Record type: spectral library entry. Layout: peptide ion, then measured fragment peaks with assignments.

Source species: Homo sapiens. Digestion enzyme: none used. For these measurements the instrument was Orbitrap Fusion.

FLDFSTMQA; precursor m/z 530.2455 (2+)
1059.472 : 100.0; 120.081 : 24.4 <imm F>; 86.097 : 20.3 <imm L/I>; 842.378 : 17.4 <b7>; 970.439 : 15.2 <b8>;
104.053 : 14.4 <imm M>; 912.403 : 13.7; 376.189 : 13.1 <b3>; 824.368 : 12.5 <b7-H2O>; 84.045 : 12.2 <imm Q-NH3>;
233.166 : 9.9 <a2>; 200.104 : 9.4 <y2-H2O>; 101.071 : 8.9 <imm Q>; 711.338 : 8.8 <b6>; 201.088 : 8.8 <y2-NH3>;
693.329 : 8.1 <b6-H2O>; 218.115 : 7.5 <y2>; 875.454 : 6.6; 523.258 : 6.3 <b4>; 261.161 : 5.9 <b2>;
300.193 : 5.8; 173.129 : 5.3; 179.103 : 5.2; 576.270 : 5.0; 132.102 : 4.4;
235.109 : 4.1 <int(FS)>; 934.415 : 4.1; 332.128 : 3.9 <y3-NH3>; 157.134 : 3.9; 675.317 : 3.7;
173.482 : 3.7; 610.290 : 3.6 <b5>; 495.263 : 3.6 <a4>; 260.108 : 3.5 <int(MQ)>; 946.385 : 3.1;
1041.476 : 2.8; 433.175 : 2.7 <y4-NH3>; 859.407 : 2.6; 760.388 : 2.5; 799.330 : 2.4 <y7>;
537.236 : 2.4 <y5>; 185.129 : 2.4; 414.205 : 2.2; 263.104 : 2.2 <int(DF)>; 200.140 : 2.0;
831.502 : 2.0; 928.484 : 1.9; 328.152 : 1.9; 744.358 : 1.9; 201.124 : 1.9 <int(LD-CO)>;
318.146 : 1.8; 512.236 : 1.7; 415.163 : 1.7; 814.396 : 1.7; 512.278 : 1.7;
229.120 : 1.7 <int(LD)>; 447.263 : 1.6; 450.203 : 1.6 <y4>; 806.358 : 1.6; 411.188 : 1.6;
546.259 : 1.6; 445.209 : 1.5; 448.189 : 1.5 <int(STMQ)>; 349.155 : 1.5 <y3>
Estimated confidence: 0.99

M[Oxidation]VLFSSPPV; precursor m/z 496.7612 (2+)
312.192 : 100.0 <y3>; 215.139 : 74.9 <y2>; 86.096 : 48.0 <imm L/I>; 360.196 : 40.2 <b3>; 681.328 : 40.2 <b6>;
663.317 : 37.6 <b6-H2O>; 789.505 : 35.2; 992.516 : 23.8 <precursor>; 760.370 : 22.8 <b7-H2O>; 247.111 : 22.3 <b2>;
645.307 : 20.5; 507.263 : 20.1 <b4>; 219.116 : 19.3 <a2>; 184.074 : 16.0; 389.695 : 15.3;
778.380 : 14.3 <b7>; 902.592 : 12.5; 120.081 : 11.7 <imm F>; 159.065 : 10.7; 791.436 : 10.5;
173.129 : 9.5; 110.071 : 9.4; 203.139 : 9.2; 438.220 : 8.9; 173.485 : 8.1;
279.121 : 8.0; 788.502 : 7.9; 594.294 : 6.7 <b5>; 823.411 : 6.4; 143.118 : 6.3;
729.467 : 6.3; 676.421 : 5.8; 576.284 : 5.8 <b5-H2O>; 617.330 : 5.6 <b6-CH4SO>; 155.118 : 5.6;
599.321 : 4.4; 296.197 : 4.4 <b3-CH4SO>; 635.326 : 4.2; 364.235 : 4.1; 516.247 : 3.8;
429.218 : 3.8; 488.255 : 3.7; 399.225 : 3.6 <y4>; 479.271 : 3.4 <a4>; 84.081 : 3.4;
201.124 : 3.2; 323.157 : 3.2; 268.164 : 3.1; 443.266 : 3.1 <b4-CH4SO>; 171.113 : 3.0;
653.332 : 3.0 <a6>; 235.075 : 2.9; 129.103 : 2.9; 478.752 : 2.8; 658.414 : 2.8;
132.102 : 2.7; 304.098 : 2.7; 529.348 : 2.7; 233.164 : 2.6; 487.751 : 2.6 <precursor-H2O 2+>;
659.341 : 2.5; 610.836 : 2.5; 157.133 : 2.4; 245.096 : 2.4
Estimated confidence: 0.99

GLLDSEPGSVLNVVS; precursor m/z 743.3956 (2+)
1281.673 : 100.0 <b13>; 1380.739 : 77.5 <b14>; 871.488 : 53.9 <y9>; 173.481 : 40.0; 615.299 : 38.2 <b6>;
299.062 : 31.5; 691.375 : 27.6; 680.031 : 21.6; 730.170 : 19.6; 1182.604 : 19.2 <b12>;
129.102 : 18.8; 724.393 : 17.8; 758.724 : 17.6; 766.445 : 17.6; 688.416 : 17.4;
760.449 : 16.9; 667.375 : 16.7; 676.173 : 15.5; 793.195 : 15.4; 717.390 : 14.9;
568.312 : 14.3 <int(PGSVLN)>; 717.934 : 14.0; 301.060 : 13.7; 652.380 : 13.5; 681.624 : 13.3;
143.118 : 13.3 <a2>; 715.832 : 13.3; 716.089 : 12.8; 710.976 : 12.5; 205.119 : 12.0 <y2>;
761.628 : 11.7; 724.922 : 11.0; 418.230 : 10.8 <y4>; 740.408 : 10.7; 809.817 : 10.7;
625.428 : 10.4; 685.060 : 9.8; 671.680 : 9.6; 702.519 : 9.6; 565.230 : 9.0;
693.482 : 8.8; 630.385 : 8.5 <y6>; 393.813 : 8.4; 284.198 : 8.3 <b3>; 155.082 : 8.2;
641.105 : 8.2; 497.555 : 8.0; 167.056 : 7.9; 426.272 : 7.7 <int(VLNV)>; 393.783 : 7.4;
377.786 : 6.8; 130.788 : 6.3; 167.355 : 6.2; 271.319 : 5.7; 184.468 : 5.4;
207.596 : 5.3; 176.916 : 5.3; 145.935 : 4.9; 135.699 : 4.9; 157.873 : 4.8;
125.370 : 4.4; 135.541 : 4.4; 126.820 : 4.2; 135.074 : 4.1
Estimated confidence: 0.99

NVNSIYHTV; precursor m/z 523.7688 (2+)
1046.527 : 100.0 <precursor>; 833.417 : 77.5 <y7>; 186.124 : 49.5 <a2>; 214.119 : 24.4 <b2>; 942.469 : 16.4;
110.071 : 15.3 <imm H>; 1028.504 : 14.4; 519.258 : 13.5 <y4>; 719.374 : 13.2 <y6>; 301.131 : 11.4 <int(YH)>;
88.039 : 10.9; 356.194 : 10.4 <y3>; 338.183 : 10.1 <y3-H2O>; 815.407 : 9.5 <y7-H2O>; 169.097 : 9.2;
983.578 : 9.1; 816.395 : 8.8 <y7-NH3>; 86.096 : 8.1 <imm L/I>; 501.248 : 8.0 <y4-H2O>; 141.102 : 7.5;
932.482 : 5.4 <y8>; 615.289 : 5.1; 87.055 : 5.0 <a1>; 632.342 : 4.8 <y5>; 716.340 : 4.5;
239.114 : 4.4 <int(HT)>; 127.087 : 4.0; 129.102 : 3.8; 84.081 : 3.2; 315.167 : 3.2 <int(NSI)>;
120.081 : 3.1; 136.076 : 3.0 <imm Y>; 956.445 : 3.0; 273.135 : 2.9 <int(YH-CO)>; 591.315 : 2.9;
202.083 : 2.6 <int(NS)>; 219.135 : 2.3 <y2>; 297.157 : 2.3 <int(NSI-H2O)>; 928.445 : 2.2; 701.363 : 2.1 <y6-H2O>;
510.268 : 2.0 <b5-H2O>; 828.400 : 2.0 <b7>; 415.195 : 1.9 <b4>; 402.178 : 1.8 <int(YHT)>; 328.162 : 1.8 <b3>;
528.280 : 1.8 <b5>; 587.294 : 1.7; 486.601 : 1.7; 798.382 : 1.6; 770.370 : 1.6;
925.450 : 1.5; 157.134 : 1.5; 301.061 : 1.4; 173.129 : 1.4; 397.183 : 1.4 <b4-H2O>;
311.135 : 1.3 <b3-NH3>; 520.879 : 1.3; 173.480 : 1.3; 84.044 : 1.3; 924.459 : 1.3;
724.345 : 1.2; 602.294 : 1.2; 478.231 : 1.2 <int(NSIY)>; 269.161 : 1.2
Estimated confidence: 0.99

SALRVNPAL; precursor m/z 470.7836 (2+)
641.375 : 100.0 <b6>; 809.465 : 69.0 <b8>; 781.470 : 33.2 <a8>; 738.423 : 30.7 <b7>; 940.556 : 30.1 <precursor>;
159.113 : 24.4; 754.345 : 23.5; 118.086 : 19.7; 736.335 : 19.6; 822.442 : 18.7;
86.096 : 17.4 <imm L/I>; 735.406 : 17.0; 205.119 : 16.2; 804.429 : 15.8; 613.380 : 11.2 <a6>;
187.108 : 10.6; 637.266 : 9.9; 903.494 : 8.9; 84.081 : 8.6; 634.356 : 8.5;
921.506 : 7.5; 300.193 : 7.4 <y3>; 428.263 : 6.7 <b4>; 753.429 : 6.6; 132.102 : 5.7 <y1>;
483.305 : 5.6 <int(LRVN)>; 717.395 : 5.4; 131.081 : 5.3 <a2>; 358.209 : 5.1; 782.485 : 4.9 <y7>;
751.420 : 4.9; 129.102 : 4.8; 159.077 : 4.2 <b2>; 563.321 : 4.1; 527.332 : 4.0 <b5>;
922.545 : 4.0; 465.182 : 3.9; 318.146 : 3.6; 596.354 : 3.6; 786.411 : 3.6;
667.390 : 3.5; 189.123 : 3.4; 822.300 : 3.4; 591.260 : 3.3; 690.348 : 3.2;
619.256 : 3.2; 120.081 : 3.2; 87.055 : 3.1 <imm N>; 120.065 : 2.9; 110.071 : 2.9;
253.166 : 2.7; 821.449 : 2.6; 141.102 : 2.4; 233.129 : 2.4; 624.348 : 2.3 <b6-NH3>;
715.412 : 2.3; 229.165 : 2.3; 219.134 : 2.3; 597.384 : 2.2; 823.367 : 2.1;
536.219 : 2.1; 304.130 : 2.1; 169.097 : 2.1; 652.352 : 2.1
Estimated confidence: 0.99

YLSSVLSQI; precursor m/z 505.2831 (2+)
86.096 : 100.0 <imm L/I>; 136.075 : 73.9 <imm Y>; 249.160 : 59.5 <a2>; 132.102 : 55.0 <y1>; 663.371 : 45.5 <b6>;
878.462 : 41.5 <b8>; 860.450 : 40.8 <b8-H2O>; 277.155 : 37.9 <b2>; 347.192 : 34.7 <y3>; 550.288 : 34.2 <b5>;
532.277 : 29.9 <b5-H2O>; 216.098 : 29.5 <int(SQ)>; 645.361 : 27.8 <b6-H2O>; 1009.552 : 27.7 <precursor>; 330.166 : 23.9 <y3-NH3>;
84.043 : 21.1 <imm Q-NH3>; 256.129 : 20.5 <int(SSV-H2O)>; 991.543 : 19.1; 733.409 : 19.1 <y7>; 243.134 : 16.7 <y2-NH3>;
418.996 : 15.2; 101.071 : 15.0 <imm Q>; 460.277 : 14.0 <y4>; 514.266 : 13.1; 242.150 : 12.6 <y2-H2O>;
260.160 : 12.1 <y2>; 197.128 : 12.1; 489.055 : 11.3; 105.065 : 11.3; 433.208 : 11.2 <b4-H2O>;
369.213 : 9.5; 274.140 : 8.9 <int(SSV)>; 732.392 : 8.7 <b7-H2O>; 387.224 : 8.4 <int(LSSV)>; 750.405 : 8.1 <b7>;
364.187 : 8.0 <b3>; 487.764 : 7.8; 198.087 : 7.7 <int(SQ-H2O)>; 329.183 : 7.4 <y3-H2O>; 301.060 : 6.9;
522.292 : 6.8 <a5>; 283.128 : 6.8; 602.315 : 6.2; 601.298 : 6.1; 332.189 : 5.9;
413.701 : 5.9; 312.155 : 5.9; 346.177 : 5.7 <b3-H2O>; 635.379 : 5.6 <a6>; 120.080 : 5.6;
842.440 : 5.6; 375.705 : 5.5; 157.133 : 5.4; 627.350 : 5.3; 698.374 : 5.3;
173.128 : 5.3 <int(LS-CO)>; 445.246 : 5.2; 173.486 : 5.2; 415.198 : 4.6; 201.123 : 4.5 <int(LS)>;
716.386 : 4.3 <y7-NH3>; 300.191 : 4.3 <int(SVL)>; 715.397 : 4.2 <y7-H2O>; 270.144 : 4.1
Estimated confidence: 0.99